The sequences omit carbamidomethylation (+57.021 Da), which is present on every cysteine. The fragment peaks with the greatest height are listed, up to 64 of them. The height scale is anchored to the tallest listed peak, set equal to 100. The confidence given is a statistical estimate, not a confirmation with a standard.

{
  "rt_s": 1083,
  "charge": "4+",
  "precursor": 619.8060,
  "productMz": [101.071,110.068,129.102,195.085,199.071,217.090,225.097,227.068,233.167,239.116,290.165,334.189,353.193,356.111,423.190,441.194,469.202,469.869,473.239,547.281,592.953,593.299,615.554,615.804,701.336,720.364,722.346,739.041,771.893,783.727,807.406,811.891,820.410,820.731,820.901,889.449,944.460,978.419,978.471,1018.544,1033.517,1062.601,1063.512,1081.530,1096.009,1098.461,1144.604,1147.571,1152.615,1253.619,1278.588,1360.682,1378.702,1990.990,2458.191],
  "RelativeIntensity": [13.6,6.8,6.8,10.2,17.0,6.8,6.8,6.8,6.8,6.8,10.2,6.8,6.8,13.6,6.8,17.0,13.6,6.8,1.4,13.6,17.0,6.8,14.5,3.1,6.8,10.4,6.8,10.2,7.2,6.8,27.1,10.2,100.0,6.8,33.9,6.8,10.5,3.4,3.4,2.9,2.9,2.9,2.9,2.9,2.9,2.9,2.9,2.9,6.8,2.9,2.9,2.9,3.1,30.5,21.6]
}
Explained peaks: y6 (720.36) | y7 (807.41) | y8 (944.46) | y9 (1081.53) | y12^2 (722.35) | y13^2 (771.89) | y14^2 (820.41) | y14^3 (547.28) | y15^3 (592.95) | y17 (1990.99) | b9 (1033.52) | y9-18 (1063.51) | y11-18 (1278.59) | y14-17^2 (811.89) | b2-17 (227.07) | b3-17 (356.11) | b4-17 (469.20) | a1 (101.07) | precursor-17^4 (615.55) | TH internal (239.12) | HPV internal (334.19) | precursor-17^4+i (615.80)
Assignment: QDEILTHPVFNTHHSETAMLR
Match confidence: fairly high
Next best: none in contention
Modified residues: none
Formula: C107H166N32O34S
Calculated monoisotopic mass: 2475.1965 Da
Error: -0.6 ppm
Intensity explained: 56%
Cleavages seen: 9 of 20
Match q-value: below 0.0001
Observed mass: 2475.195 Da
Order taken from the database: Q1-I4, L5-T6, F10-T12, E16-R21

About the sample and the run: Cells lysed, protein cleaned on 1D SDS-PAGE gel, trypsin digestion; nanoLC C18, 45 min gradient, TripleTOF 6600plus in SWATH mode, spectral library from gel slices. Experimental condition: organism: Schwanniomyces etchellsii; strain: CECT 11406; material: yeast cells. Proteins were digested with trypsin. These spectra were measured on TripleTOF 6600+.